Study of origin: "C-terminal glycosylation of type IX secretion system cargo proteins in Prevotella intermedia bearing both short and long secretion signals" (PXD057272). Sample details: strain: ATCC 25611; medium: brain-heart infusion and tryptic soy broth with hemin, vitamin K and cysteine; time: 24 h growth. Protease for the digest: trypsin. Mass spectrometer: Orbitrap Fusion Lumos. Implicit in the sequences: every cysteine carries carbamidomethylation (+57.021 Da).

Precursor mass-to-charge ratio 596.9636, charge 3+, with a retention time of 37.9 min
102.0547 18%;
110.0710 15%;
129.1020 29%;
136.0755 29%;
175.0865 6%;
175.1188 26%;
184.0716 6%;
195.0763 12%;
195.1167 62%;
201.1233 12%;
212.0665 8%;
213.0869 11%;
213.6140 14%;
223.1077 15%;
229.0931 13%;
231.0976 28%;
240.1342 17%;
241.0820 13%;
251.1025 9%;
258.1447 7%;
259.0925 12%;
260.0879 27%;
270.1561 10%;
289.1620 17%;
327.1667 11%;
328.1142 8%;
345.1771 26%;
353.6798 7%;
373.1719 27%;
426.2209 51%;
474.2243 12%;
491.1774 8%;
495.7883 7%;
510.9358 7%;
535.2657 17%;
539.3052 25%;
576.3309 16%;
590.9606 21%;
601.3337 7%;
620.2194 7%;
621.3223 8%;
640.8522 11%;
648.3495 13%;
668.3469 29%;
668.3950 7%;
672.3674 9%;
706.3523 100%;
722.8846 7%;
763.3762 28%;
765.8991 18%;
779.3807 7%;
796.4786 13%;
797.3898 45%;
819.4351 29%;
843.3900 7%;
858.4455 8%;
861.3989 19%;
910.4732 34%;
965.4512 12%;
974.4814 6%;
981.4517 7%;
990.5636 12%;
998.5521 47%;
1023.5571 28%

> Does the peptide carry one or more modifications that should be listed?
Negative.

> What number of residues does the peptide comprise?
14 amino acid residues.

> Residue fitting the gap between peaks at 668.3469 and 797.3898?
The difference is 129.0429, which corresponds to glutamate (E), residue mass 129.0426.

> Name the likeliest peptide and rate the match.
EESYEKLLEEIHNR (confident, 99%)

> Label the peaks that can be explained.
[(102.0547, "a1"), (110.0710, "imm(H)"), (136.0755, "imm(Y)"), (175.1188, "y1"), (213.6140, "y3^2+"), (223.1077, "internal SY-28"), (231.0976, "a2"), (240.1342, "internal EK-18"), (241.0820, "b2-18"), (251.1025, "internal SY"), (258.1447, "internal EK"), (259.0925, "b2"), (270.1561, "y4^2+"), (289.1620, "y2"), (328.1142, "b3-18"), (426.2209, "y3"), (491.1774, "b4-18"), (510.9358, "y12^3+"), (539.3052, "y4"), (576.3309, "y9^2+"), (590.9606, "prec-18^3+"), (620.2194, "b5-18"), (640.8522, "y10^2+"), (668.3469, "y5"), (765.8991, "y12^2+"), (779.3807, "y6-18"), (797.3898, "y6"), (861.3989, "b7-18"), (910.4732, "y7"), (974.4814, "b8-18"), (1023.5571, "y8")]
Apparently also in the isolation window: SDGIIPASEFR, charge 2, m/z 596.30; its peaks: b3 260.0879, b4 373.1719, y6 706.3523, y7 819.4351